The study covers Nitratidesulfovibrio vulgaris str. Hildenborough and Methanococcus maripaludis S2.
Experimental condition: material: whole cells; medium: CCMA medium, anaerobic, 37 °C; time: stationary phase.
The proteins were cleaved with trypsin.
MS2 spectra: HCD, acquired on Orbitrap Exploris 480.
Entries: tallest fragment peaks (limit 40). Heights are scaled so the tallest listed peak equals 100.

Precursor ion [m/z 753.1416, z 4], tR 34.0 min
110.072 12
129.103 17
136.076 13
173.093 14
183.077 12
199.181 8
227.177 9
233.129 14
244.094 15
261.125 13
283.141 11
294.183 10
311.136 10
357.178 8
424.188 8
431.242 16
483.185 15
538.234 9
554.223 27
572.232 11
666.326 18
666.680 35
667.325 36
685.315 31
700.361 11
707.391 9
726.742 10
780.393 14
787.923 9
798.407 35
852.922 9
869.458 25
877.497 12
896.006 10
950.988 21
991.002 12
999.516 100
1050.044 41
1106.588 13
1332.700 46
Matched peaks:
mz,ion
999.516,y16++
1332.700,y11
1050.044,y17++
666.680,y16+++
798.407,b9
685.315,b8
554.223,b7-H2O
869.458,y14++
950.988,y15++
666.326,int(PYYNK)
129.103,y1-H2O
431.242,y3
483.185,b6-H2O
244.094,int(GAD)
780.393,b9-H2O
233.129,int(PY-CO)
173.093,a2
136.076,imm(Y)
1106.588,y18++
261.125,int(PY)
183.077,b2-H2O
991.002,y16-NH3++
877.497,y7
110.072,imm(H)
700.361,y17+++
572.232,b7
294.183,y2
311.136,b4-H2O
707.391,y5
227.177,int(LL)
538.234,int(PYYN)
787.923,y13++
424.188,int(PYY)
199.181,int(LL-CO)
357.178,int(DGAL)
Candidate: EAGADGALLITPYYNKPTQEGLYLHFK
Certainty: 0.99
Elemental formula: C140H209N33O41 | Calculated monoisotopic mass: 3008.5284 Da | Explained intensity: 90% | Protein match: 4-hydroxy-tetrahydrodipicolinate synthase (dapA, Q72AX2) | Location: 94-120 | Species: Nitratidesulfovibrio vulgaris | Order not fixed by the main ion series: E1-A7, N15-K16, P17-E20, G21-L22, Y23-L24, F26-K27